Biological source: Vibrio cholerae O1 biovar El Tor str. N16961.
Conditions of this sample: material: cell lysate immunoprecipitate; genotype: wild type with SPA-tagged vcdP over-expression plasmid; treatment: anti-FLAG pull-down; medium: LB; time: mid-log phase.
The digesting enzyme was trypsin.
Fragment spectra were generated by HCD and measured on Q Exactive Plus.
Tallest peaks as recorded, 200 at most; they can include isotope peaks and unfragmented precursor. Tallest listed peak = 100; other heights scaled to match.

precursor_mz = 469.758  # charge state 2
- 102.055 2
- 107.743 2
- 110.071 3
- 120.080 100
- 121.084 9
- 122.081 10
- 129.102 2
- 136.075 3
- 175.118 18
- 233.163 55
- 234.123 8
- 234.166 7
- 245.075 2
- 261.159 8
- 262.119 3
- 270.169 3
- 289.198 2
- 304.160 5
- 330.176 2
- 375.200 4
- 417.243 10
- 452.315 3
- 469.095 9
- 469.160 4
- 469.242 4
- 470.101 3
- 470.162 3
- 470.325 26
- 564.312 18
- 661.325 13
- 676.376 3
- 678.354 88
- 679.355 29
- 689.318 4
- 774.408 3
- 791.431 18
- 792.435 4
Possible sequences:
- FLNFIER: 99%
Chemical formula: C45H67N11O11; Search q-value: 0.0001; Taxon: Vibrio cholerae
Peak labels:
102.055 → immonium E
120.080 → immonium F
121.084 → immonium F isotope
175.118 → y1
233.163 → a2
234.123 → internal NF-CO
234.166 → a2 isotope
261.159 → b2
262.119 → internal NF
304.160 → y2
375.200 → b3
417.243 → y3
564.312 → y4
661.325 → y5-NH3
678.354 → y5
679.355 → y5 isotope
774.408 → y6-NH3
791.431 → y6
792.435 → y6 isotope